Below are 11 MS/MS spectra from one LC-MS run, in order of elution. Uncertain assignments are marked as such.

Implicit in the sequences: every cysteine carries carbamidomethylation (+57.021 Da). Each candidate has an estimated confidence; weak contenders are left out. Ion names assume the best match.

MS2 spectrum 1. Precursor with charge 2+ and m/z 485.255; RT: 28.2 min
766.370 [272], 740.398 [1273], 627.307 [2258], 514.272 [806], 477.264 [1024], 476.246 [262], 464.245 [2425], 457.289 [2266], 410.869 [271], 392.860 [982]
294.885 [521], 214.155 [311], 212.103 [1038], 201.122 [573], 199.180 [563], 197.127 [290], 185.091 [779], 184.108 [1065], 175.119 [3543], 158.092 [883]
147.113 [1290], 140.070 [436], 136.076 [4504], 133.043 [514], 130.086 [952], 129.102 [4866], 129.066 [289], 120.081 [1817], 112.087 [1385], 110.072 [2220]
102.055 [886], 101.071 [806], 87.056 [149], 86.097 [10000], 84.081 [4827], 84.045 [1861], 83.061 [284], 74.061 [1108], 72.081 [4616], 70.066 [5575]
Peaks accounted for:
- imm(T), 74.06
- imm(Q-NH3), 84.05
- imm(L/I), 86.10
- a1, 101.07
- imm(R-NH3), 112.09
- imm(Y), 136.08
- y1-NH3, 158.09
- y1, 175.12
- b2-H2O, 212.10
- y4, 464.25
- parent-H2O++, 476.25
- y5, 627.31
- y6, 740.40
Proposed peptides:
#1 QTLYSTTR (prob. 80%)
#2 something else (prob. 20%)
Precursor neutral mass: 968.495 Da

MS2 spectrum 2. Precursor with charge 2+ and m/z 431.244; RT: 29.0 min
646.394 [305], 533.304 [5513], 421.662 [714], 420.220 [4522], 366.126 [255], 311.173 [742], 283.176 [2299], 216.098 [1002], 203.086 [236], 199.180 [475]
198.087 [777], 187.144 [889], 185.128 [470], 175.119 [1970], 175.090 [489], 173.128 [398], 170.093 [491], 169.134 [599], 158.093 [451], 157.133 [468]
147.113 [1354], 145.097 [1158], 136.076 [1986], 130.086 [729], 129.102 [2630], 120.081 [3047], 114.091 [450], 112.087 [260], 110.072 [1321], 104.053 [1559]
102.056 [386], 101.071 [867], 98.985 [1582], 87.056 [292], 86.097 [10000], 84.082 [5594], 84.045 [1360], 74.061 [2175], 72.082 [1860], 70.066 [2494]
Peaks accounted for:
- imm(T), 74.06
- imm(L/I), 86.10
- a2, 87.06
- imm(R-NH3), 112.09
- y1-NH3, 158.09
- y1, 175.12
- b3-H2O, 198.09
- b3, 216.10
- b4-H2O, 311.17
- y4, 420.22
- y5, 533.30
- y6, 646.39
Proposed peptides:
#1 GGTIIGTSR (prob. 60%)
#2 GGTILGTSR (prob. 20%)
#3 something else (prob. 20%)
Leucine and isoleucine cannot be told apart here.
Precursor neutral mass: 860.473 Da

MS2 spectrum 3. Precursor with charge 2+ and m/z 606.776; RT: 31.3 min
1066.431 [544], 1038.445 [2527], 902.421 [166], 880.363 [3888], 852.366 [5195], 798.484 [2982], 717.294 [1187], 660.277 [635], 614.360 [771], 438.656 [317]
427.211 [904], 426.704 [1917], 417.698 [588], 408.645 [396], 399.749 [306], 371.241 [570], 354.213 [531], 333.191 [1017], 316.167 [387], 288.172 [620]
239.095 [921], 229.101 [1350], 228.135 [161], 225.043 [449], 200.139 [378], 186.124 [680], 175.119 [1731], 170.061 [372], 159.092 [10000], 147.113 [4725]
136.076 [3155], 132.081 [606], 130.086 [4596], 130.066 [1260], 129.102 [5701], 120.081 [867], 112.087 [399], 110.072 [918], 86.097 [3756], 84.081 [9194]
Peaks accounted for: nothing assigned
Proposed peptides: no confident match
Precursor neutral mass: 1211.537 Da

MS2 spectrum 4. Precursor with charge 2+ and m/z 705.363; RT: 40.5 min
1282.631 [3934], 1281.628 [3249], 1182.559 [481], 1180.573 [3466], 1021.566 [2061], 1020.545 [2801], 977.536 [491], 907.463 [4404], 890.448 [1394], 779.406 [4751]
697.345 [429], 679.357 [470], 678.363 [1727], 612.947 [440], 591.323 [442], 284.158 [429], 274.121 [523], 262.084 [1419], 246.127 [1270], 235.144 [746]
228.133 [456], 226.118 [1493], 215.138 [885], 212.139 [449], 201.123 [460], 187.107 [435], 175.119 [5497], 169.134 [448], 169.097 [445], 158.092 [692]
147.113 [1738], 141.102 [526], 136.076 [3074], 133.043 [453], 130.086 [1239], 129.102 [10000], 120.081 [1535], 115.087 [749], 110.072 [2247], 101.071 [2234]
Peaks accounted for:
- imm(Q), 101.07
- imm(C(cam)), 133.04
- y1-NH3, 158.09
- y1, 175.12
- b2-H2O, 212.14
- internal-TL, 215.14
- internal-CL-CO, 246.13
- internal-TC, 262.08
- internal-CL, 274.12
- y5, 591.32
- y6, 678.36
- y7, 779.41
- y8-NH3, 890.45
- y8, 907.46
- y9, 1020.55
- y10, 1180.57
- y11, 1281.63
- y11 isotope, 1282.63
Proposed peptides:
#1 KTCLQTSMATLR (prob. 99%)
Modified residues: only the fixed ones
Molecular formula: C57H104N18O19S2
Precursor neutral mass: 1408.711 Da

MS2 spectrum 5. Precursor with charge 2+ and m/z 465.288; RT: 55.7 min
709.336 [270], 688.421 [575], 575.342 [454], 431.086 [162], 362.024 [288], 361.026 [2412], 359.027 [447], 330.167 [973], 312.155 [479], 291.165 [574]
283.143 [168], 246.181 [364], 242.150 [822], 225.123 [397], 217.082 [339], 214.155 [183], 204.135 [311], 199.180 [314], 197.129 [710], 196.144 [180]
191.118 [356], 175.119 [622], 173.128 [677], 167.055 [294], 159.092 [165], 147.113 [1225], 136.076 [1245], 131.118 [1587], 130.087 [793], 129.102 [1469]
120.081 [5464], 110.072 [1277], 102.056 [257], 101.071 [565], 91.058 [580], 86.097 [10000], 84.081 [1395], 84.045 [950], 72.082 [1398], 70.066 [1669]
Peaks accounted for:
- imm(V), 72.08
- imm(E-H2O), 84.05
- imm(K-NH3), 84.08
- imm(L/I), 86.10
- imm(Q), 101.07
- imm(E), 102.06
- y1-H2O, 129.10
- y1-NH3, 130.09
- y1, 147.11
- a2, 214.16
- b2-NH3, 225.12
- b2, 242.15
- y2, 246.18
- internal-ISE-H2O, 312.16
- internal-ISE, 330.17
- y5, 575.34
- y6, 688.42
Proposed peptides:
#1 LQISELVK (prob. 70%)
#2 something else (prob. 30%)
Precursor neutral mass: 928.561 Da

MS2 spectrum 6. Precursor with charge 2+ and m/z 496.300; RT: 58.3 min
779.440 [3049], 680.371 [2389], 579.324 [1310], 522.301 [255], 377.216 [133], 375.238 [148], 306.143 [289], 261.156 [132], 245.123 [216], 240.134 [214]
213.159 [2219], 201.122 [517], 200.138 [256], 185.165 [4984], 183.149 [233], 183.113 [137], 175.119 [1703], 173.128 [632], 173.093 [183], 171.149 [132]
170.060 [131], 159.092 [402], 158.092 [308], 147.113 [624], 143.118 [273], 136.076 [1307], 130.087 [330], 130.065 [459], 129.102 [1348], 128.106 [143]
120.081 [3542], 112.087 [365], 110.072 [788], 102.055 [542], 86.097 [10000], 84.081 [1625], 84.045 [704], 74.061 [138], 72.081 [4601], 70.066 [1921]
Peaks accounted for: nothing assigned
Proposed peptides: none found
Precursor neutral mass: 990.585 Da

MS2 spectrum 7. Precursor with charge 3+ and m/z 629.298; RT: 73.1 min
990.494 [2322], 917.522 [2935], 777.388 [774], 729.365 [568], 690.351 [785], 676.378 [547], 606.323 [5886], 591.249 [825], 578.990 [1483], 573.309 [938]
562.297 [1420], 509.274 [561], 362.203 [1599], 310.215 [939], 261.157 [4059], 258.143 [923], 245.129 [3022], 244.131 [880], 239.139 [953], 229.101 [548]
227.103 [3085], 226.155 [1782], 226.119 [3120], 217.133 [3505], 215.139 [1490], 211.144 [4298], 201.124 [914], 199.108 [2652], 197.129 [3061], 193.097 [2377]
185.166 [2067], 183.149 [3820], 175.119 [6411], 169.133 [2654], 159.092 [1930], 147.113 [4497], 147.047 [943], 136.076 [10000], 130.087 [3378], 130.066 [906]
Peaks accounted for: nothing assigned
Proposed peptides: unassigned
Precursor neutral mass: 1884.872 Da

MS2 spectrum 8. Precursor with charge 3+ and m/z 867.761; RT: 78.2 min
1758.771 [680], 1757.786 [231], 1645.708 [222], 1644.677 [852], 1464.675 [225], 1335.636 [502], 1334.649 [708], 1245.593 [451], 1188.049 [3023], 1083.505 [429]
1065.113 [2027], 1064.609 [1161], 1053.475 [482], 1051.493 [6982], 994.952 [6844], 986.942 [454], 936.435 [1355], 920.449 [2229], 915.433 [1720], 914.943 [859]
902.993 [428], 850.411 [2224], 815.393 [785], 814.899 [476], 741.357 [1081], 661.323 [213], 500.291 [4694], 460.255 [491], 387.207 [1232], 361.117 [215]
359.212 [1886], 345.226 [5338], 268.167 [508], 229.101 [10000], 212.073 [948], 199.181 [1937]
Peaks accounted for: nothing assigned
Proposed peptides: none found
Precursor neutral mass: 2600.261 Da

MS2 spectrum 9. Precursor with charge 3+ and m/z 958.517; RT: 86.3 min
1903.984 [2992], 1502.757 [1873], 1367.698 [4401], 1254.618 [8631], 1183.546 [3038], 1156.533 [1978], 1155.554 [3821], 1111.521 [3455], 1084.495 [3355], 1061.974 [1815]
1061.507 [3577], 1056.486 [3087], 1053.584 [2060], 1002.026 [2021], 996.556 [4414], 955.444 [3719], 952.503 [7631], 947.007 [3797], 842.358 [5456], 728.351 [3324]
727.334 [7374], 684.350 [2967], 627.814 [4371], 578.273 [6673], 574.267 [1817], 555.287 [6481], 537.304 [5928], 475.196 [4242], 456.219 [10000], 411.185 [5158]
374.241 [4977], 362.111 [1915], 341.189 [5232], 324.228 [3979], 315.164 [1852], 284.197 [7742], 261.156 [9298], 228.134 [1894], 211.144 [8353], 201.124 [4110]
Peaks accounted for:
- y2, 261.16
- b3, 284.20
- internal-SNI, 315.16
- internal-CSN, 362.11
- y3, 374.24
- internal-LCSN, 475.20
- y4, 537.30
- y16++, 952.50
- y17++, 1002.03
- y16, 1903.98
Proposed peptides:
#1 LGLLCSNIVPESRPTMEQVVLYLNK (prob. 90%)
Modified residues: only the fixed ones
Molecular formula: C127H213N33O38S2
Precursor neutral mass: 2872.529 Da

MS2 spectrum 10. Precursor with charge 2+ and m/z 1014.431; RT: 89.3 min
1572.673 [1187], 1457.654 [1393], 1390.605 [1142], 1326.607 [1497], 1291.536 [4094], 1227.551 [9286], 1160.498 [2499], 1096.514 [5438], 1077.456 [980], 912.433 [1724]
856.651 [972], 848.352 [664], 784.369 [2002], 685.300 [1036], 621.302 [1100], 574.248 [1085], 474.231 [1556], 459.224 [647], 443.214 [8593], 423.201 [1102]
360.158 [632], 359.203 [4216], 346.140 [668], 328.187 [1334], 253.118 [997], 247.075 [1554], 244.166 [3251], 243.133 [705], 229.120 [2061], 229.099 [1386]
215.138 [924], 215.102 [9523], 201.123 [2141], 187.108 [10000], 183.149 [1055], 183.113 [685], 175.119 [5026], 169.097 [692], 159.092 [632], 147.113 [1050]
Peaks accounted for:
- y1, 175.12
- a2, 187.11
- internal-LD-CO, 201.12
- b2, 215.10
- internal-LD, 229.12
- internal-DM, 247.08
- b3, 328.19
- internal-DMV, 346.14
- y3-CH4SO, 359.20
- internal-LDM, 360.16
- y3, 423.20
- b4, 443.21
- internal-VLDM, 459.22
- y4-CH4SO, 474.23
- b5, 574.25
- y5, 685.30
- y6, 848.35
- y8, 1077.46
- y10-CH4SO, 1291.54
- y11-CH4SO, 1390.61
Proposed peptides:
#1 DVLDMVM(ox)MTQYFDTM(ox)R (prob. 60%)
#2 DVLDMVMM(ox)TQYFDTM(ox)R (prob. 35%)
The peaks do not settle the modification site.
Taxon: Arabidopsis thaliana
Precursor neutral mass: 2026.847 Da

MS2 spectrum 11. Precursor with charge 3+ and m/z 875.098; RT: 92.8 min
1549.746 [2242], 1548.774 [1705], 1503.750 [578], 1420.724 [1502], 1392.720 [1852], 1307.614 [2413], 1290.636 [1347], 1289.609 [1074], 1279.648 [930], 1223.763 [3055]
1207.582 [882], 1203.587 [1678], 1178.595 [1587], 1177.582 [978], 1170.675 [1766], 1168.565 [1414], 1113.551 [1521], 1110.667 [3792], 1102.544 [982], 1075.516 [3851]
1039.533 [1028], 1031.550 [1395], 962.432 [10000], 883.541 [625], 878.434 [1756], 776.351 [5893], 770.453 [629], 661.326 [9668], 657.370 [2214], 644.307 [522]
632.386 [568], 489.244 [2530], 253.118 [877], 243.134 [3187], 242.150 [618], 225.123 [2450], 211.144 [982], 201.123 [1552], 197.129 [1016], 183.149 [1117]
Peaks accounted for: nothing assigned
Proposed peptides: no confident match
Precursor neutral mass: 2622.272 Da

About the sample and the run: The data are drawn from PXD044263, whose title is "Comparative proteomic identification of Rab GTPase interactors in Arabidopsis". The sample was taken from Arabidopsis thaliana. Experimental condition: strain: Col-0; material: roots; treatment: naphthyl acetic acid; dose: 5 µM; time: 3 days after treatment (17 days growth); medium: 0.3x Murashige and Skoog, 1% sucrose, liquid; extract: anti-GFP co-immunoprecipitation of crosslinked microsomes. Proteolysis: trypsin. Spectra from Q Exactive.